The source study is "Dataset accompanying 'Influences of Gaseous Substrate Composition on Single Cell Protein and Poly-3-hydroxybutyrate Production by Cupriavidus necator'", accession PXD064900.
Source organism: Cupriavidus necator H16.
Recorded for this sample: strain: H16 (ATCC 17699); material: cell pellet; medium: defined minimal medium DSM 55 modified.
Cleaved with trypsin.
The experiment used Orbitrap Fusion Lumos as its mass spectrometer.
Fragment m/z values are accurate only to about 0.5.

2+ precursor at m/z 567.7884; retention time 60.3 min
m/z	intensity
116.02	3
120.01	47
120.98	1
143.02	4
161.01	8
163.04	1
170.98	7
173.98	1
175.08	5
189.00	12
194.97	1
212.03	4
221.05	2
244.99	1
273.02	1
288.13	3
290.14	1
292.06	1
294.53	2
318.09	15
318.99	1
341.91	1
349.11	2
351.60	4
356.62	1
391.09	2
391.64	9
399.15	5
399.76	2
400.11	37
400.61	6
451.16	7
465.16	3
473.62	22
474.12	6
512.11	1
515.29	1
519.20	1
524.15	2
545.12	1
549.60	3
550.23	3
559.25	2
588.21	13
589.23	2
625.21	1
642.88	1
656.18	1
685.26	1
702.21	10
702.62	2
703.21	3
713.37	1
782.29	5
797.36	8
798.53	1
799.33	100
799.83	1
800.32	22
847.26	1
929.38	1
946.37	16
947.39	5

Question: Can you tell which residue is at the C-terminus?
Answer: Arginine, R.

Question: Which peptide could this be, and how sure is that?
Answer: STFPNHYIR (confidence 99%)

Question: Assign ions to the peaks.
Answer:
120.01: immonium F
161.01: a2
170.98: b2-H2O
175.08: y1
189.00: b2
288.13: y2
318.09: b3-H2O
351.60: y5++
400.11: y6++
451.16: y3
473.62: y7++
524.15: y8++
588.21: y4
589.23: y4 isotope
702.21: y5
782.29: y6-NH3
799.33: y6
946.37: y7
947.39: y7 isotope